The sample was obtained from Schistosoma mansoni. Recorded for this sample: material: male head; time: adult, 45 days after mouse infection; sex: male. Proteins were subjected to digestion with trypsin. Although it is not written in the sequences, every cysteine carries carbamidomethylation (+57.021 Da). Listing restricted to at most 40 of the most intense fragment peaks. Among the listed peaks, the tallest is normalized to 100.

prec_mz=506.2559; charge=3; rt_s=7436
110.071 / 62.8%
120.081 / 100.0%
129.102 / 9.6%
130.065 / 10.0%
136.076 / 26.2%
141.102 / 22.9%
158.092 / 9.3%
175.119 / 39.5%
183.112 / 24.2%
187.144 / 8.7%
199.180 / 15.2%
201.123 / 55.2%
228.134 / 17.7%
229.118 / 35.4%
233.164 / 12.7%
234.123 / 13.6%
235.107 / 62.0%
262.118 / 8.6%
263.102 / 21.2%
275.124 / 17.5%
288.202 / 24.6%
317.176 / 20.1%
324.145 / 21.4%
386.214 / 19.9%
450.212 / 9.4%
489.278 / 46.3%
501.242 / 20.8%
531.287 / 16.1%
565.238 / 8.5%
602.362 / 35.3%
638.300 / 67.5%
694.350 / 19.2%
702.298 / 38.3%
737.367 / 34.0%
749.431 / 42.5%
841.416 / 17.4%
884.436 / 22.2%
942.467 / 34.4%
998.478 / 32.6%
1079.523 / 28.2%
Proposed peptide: LDLLNFVHDQM(ox)R
Match probability: 90%
Modified residues: oxidation on M11 | Calculated mass: 1515.7504 Da | Error: -3.0 ppm | Backbone bonds with an ion: 5 of 11 | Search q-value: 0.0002
Peaks accounted for: 175.119 = y1 | 450.212 = y3 | 565.238 = y4 | 702.298 = y5 | 229.118 = b2 | 158.092 = y1-17 | 386.214 = y3-64 | 501.242 = y4-64 | 638.300 = y5-64 | 737.367 = y6-64 | 884.436 = y7-64 | 998.478 = y8-64 | 201.123 = a2 | 110.071 = H immonium | 120.081 = F immonium